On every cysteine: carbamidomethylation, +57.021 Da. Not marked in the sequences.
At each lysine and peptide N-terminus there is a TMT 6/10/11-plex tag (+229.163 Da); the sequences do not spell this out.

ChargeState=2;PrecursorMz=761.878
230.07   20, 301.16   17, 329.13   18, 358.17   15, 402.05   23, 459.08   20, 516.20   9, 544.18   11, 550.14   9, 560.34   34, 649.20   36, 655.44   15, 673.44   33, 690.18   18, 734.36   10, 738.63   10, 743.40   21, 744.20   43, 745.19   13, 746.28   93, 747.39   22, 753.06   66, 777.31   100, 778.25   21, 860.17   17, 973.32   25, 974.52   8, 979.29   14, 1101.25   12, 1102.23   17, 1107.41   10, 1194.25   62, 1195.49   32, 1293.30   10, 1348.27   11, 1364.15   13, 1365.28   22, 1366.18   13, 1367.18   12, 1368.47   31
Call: VSQSDNIQSCR 99%
Molecular formula: C57[13C]4H104N19[15N]O23S | Theoretical neutral mass: 1521.7408 Da | Share of listed intensity explained: 53% | Backbone bonds with an ion: 8 of 10 | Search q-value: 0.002 | Measured neutral mass: 1521.741 Da | Termini: one end was not made by the enzyme
Marked peaks: 550.14 is y4+ | 777.31 is y6+ | 979.29 is y8+ | 1107.41 is y9+ | 1194.25 is y10+ | 329.13 is b1+ | 544.18 is b3+ | 746.28 is b5+ | 860.17 is b6+ | 973.32 is b7+ | 1101.25 is b8+ | 1348.27 is b10+ | 301.16 is a1+ | 516.20 is a3+ | 753.06 is prec-H2O++ | 747.39 is b5+ iso1 | 778.25 is y6+ iso1

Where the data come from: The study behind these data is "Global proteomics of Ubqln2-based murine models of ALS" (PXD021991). Species listed for the study: Homo sapiens and Mus musculus. Sample conditions: material: hippocampus; tmt channels: Ubqln2 knockout and wild type littermates mixed; method: TMT10-plex SPS-MS3, Orbitrap Fusion; fraction: 9. Cleavage enzyme: trypsin. Fragment ions were generated by CID. Fragments were measured at unit resolution, so match them within 0.5 m/z.